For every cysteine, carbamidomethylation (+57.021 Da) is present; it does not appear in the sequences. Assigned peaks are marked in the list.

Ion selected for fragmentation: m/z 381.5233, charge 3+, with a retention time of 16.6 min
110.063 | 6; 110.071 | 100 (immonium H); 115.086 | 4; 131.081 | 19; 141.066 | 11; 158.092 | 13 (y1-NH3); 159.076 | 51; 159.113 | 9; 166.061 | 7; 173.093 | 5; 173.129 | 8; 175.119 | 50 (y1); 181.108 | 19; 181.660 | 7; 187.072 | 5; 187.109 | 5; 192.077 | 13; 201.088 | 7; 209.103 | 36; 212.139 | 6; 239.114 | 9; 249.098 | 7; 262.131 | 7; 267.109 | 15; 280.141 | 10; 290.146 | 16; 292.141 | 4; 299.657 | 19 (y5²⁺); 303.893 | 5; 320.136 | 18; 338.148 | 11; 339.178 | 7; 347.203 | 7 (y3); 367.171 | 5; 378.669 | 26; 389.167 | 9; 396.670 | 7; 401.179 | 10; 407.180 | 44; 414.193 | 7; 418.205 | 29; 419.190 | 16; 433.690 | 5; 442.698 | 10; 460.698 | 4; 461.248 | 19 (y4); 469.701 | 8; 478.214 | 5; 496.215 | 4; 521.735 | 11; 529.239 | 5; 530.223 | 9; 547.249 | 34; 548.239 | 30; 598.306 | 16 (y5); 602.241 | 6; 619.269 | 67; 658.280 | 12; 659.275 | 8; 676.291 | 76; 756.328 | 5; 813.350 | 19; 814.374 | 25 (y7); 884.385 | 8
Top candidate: AGTVSEHNATR
Reliability: 99%
Formula: C45H75N17O18
Monoisotopic mass: 1141.5476 Da
Bond coverage: 5 of 10
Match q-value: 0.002
Species: Mycobacterium tuberculosis
Cleavage: one end was not made by the enzyme

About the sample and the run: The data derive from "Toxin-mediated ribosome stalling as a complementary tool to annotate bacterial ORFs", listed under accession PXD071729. Sample source (organism): Mycobacterium tuberculosis H37Rv. The study uses induction of the ribosome-stalling toxin VapC4 in Mycobacterium tuberculosis to find newly synthesized proteins and help annotate open reading frames. A vapC4 expression plasmid was induced (or not) with anhydrotetracycline in a parental strain and a vapBC4 deletion strain, and nascent proteins were labelled and enriched. The protease used was trypsin. For these measurements the instrument was Orbitrap Eclipse.